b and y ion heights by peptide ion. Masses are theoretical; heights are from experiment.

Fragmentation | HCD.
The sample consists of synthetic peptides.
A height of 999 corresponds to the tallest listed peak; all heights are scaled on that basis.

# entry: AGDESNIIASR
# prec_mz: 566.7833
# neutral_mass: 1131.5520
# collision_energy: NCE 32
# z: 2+
m/z, intensité, attribution
129.066, 130, b2
175.119, 90, y1
244.093, 350, b3
262.151, 180, y2
333.188, 599, y3
373.135, 70, b4
446.272, 999, y4
460.167, 40, b5
559.356, 360, y5
574.210, 40, b6
673.399, 470, y6
687.294, 80, b7
760.431, 809, y7
889.474, 220, y8
1004.501, 120, y9
1061.522, 100, y10

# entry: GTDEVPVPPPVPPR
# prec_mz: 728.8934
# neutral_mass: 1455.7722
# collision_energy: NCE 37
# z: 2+
m/z, intensité, attribution
159.076, 40, b2
175.119, 60, y1
274.103, 80, b3
369.224, 90, y3
380.229, 150, y7²⁺
403.146, 110, b4
502.214, 10, b5
565.346, 60, y5
599.267, 10, b6
662.398, 80, y6
759.451, 440, y7
858.520, 30, y8
955.572, 999, y9
1054.641, 20, y10

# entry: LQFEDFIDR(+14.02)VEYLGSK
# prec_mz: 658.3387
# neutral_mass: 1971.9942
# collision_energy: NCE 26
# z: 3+
m/z, intensité, attribution
242.150, 200, b2
291.166, 10, y3
389.218, 20, b3
540.788, 10, y9²⁺
597.330, 20, y10²⁺
670.864, 40, y11²⁺
728.378, 60, y12²⁺
792.899, 130, y13²⁺
866.433, 999, y14²⁺
930.462, 60, y15²⁺

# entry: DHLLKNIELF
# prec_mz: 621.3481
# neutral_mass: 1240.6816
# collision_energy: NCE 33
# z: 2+
m/z, intensité, attribution
166.086, 579, y1
253.093, 999, b2
279.170, 410, y2
361.203, 50, b6²⁺
366.177, 589, b3
408.213, 20, y3
417.745, 80, b7²⁺
479.261, 230, b4
482.267, 210, b8²⁺
521.297, 20, y4
538.809, 110, b9²⁺
563.835, 20, y9²⁺
607.356, 60, b5
721.399, 90, b6
763.435, 40, y6
834.483, 80, b7
876.519, 40, y7
963.526, 160, b8
989.603, 40, y8
1076.610, 30, b9

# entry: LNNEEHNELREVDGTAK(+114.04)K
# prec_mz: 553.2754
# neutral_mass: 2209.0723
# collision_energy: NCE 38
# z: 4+
m/z, intensité, attribution
147.113, 999, y1
228.134, 420, b2
389.251, 639, y2
460.288, 380, y3
537.613, 210, y13³⁺
561.336, 160, y4
615.844, 410, y10²⁺
618.357, 629, y5
661.656, 190, y16³⁺
680.365, 250, y11²⁺
688.663, 260, b17³⁺
699.670, 330, y17³⁺
733.384, 430, y6
737.386, 889, y12²⁺
805.916, 649, y13²⁺
870.437, 300, y14²⁺
934.958, 120, y15²⁺